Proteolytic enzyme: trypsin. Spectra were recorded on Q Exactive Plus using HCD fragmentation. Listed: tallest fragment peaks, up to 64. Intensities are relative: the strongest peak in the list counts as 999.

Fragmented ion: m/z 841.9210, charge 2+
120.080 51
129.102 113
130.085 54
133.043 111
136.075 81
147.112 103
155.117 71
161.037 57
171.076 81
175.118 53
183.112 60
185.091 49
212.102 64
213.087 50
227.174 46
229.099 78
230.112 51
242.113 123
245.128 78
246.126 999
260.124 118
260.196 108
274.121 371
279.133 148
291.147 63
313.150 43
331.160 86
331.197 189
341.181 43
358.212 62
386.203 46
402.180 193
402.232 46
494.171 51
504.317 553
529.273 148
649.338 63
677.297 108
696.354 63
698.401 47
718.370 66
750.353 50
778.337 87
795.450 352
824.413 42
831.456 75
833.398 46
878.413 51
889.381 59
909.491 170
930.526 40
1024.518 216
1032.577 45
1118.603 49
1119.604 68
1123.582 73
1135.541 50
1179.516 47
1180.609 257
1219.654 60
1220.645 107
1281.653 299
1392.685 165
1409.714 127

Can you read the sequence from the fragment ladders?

Given a precursor m/z of 841.9210 and a charge of 2+, the neutral mass equals 1681.827 Da.

The y ions, taken from the C-terminus, build up from water plus a proton (19.018):
y1 147.112: +128.094 = K
y2 260.196: +113.084 = L/I
y4 504.317: +244.121 = a gap that fits F + P, or L/I + M (order open)
y6 698.401: +194.084 = a gap that fits G + H (order open)
y7 795.450: +97.049 = P
y8 909.491: +114.041 = N
y9 1024.518: +115.027 = D
y10 1123.582: +99.064 = V
y11 1180.609: +57.027 = G
y12 1281.653: +101.044 = T
y13 1409.714: +128.061 = Q
From the final y ion to the whole peptide (MH+): 273.12 = a gap that fits C(+57.02) + L/I, or S + W (order open)

b ladder (N-terminus first), start = proton (1.007):
b2 274.121: +273.114 = a gap that fits C(+57.02) + L/I, or S + W (order open)
b3 402.180: +128.059 = Q
b? 1179.516: +777.336 = residues left unassigned

Together the steps give <273.114>QTGVDNP<194.084><244.121>LK, with each open stretch written as its mass. Mass does not tell L from I, so L stands for either.

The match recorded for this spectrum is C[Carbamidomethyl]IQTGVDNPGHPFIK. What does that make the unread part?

The gap of 273.114 is C[Carbamidomethyl]I, calculated 273.115.
The gap of 194.084 is GH, calculated 194.080.
The gap of 244.121 is PF, calculated 244.121.
Peptide mass: 1681.825 Da (calculated).

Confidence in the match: very strong
Ion assignments:
* 120.08 = imm F
* 129.10 = y1-H2O
* 130.09 = y1-NH3
* 133.04 = a1
* 147.11 = y1
* 212.10 = internal NP
* 230.11 = internal QT
* 245.13 = internal PF
* 246.13 = a2
* 260.20 = y2
* 274.12 = b2
* 358.21 = internal PFI
* 386.20 = internal QTGV
* 402.18 = b3
* 504.32 = y4
* 696.35 = y13-H2O^2
* 698.40 = y6
* 795.45 = y7
* 833.40 = precursor-NH3^2
* 909.49 = y8
* 1024.52 = y9
* 1123.58 = y10
* 1179.52 = b11
* 1180.61 = y11
* 1281.65 = y12
* 1392.69 = y13-NH3
* 1409.71 = y13